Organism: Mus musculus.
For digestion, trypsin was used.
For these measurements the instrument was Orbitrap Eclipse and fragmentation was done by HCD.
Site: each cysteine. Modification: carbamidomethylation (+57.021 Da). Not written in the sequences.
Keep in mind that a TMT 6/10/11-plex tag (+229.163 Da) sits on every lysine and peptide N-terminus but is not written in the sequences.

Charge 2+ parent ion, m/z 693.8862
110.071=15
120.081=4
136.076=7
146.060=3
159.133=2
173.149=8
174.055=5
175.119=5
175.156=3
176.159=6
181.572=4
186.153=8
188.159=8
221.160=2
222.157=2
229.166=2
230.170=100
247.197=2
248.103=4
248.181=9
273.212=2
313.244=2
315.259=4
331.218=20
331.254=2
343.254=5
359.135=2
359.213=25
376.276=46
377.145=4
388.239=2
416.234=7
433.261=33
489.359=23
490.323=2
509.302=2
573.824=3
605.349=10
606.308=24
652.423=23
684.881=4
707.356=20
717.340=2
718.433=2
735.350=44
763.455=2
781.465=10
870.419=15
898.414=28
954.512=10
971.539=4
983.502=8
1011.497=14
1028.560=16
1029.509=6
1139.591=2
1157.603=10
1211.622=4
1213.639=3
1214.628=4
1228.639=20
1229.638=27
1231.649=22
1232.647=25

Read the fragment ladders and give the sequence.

The neutral mass is 1385.758 Da for the 2+ precursor at m/z 693.8862.

y-ion ladder, read starting at the C-terminus, from H2O plus a proton (19.018):
y1 376.276: +357.258 = K(+229.16)
y2 489.359: +113.083 = L/I
y3 652.423: +163.064 = Y
y4 781.465: +129.042 = E
y5 971.539: +190.074 = W(+3.99)
y6 1028.560: +57.021 = G
Gap from the last y ion to MH+: 358.21 = E with the terminal +229.16

Beginning at a proton (1.007), read the b ions from the N-terminus:
b1 359.213: +358.206 = E with the terminal +229.16
b2 416.234: +57.021 = G
b3 606.308: +190.074 = W(+3.99)
b4 735.350: +129.042 = E
b5 898.414: +163.064 = Y
b6 1011.497: +113.083 = L/I
Last b ion to MH+ minus water: 357.26 = K(+229.16)

Peptide: EGW(+3.99)EYLK | calculated mass: 1385.760 Da. These steps cannot tell L from I.

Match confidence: probable
Matched peaks:
136.076	immonium Y
230.170	whole tag
248.103	GW(+3.99) internal
331.218	a1
359.135	GW(+3.99)E-H2O internal
359.213	b1
376.276	y1
377.145	GW(+3.99)E internal
388.239	a2
416.234	b2
489.359	y2
606.308	b3
652.423	y3
684.881	prec-H2O^2
707.356	a4
717.340	b4-H2O
735.350	b4
763.455	y4-H2O
781.465	y4
870.419	a5
898.414	b5
954.512	y5-NH3
971.539	y5
983.502	a6
1011.497	b6
1028.560	y6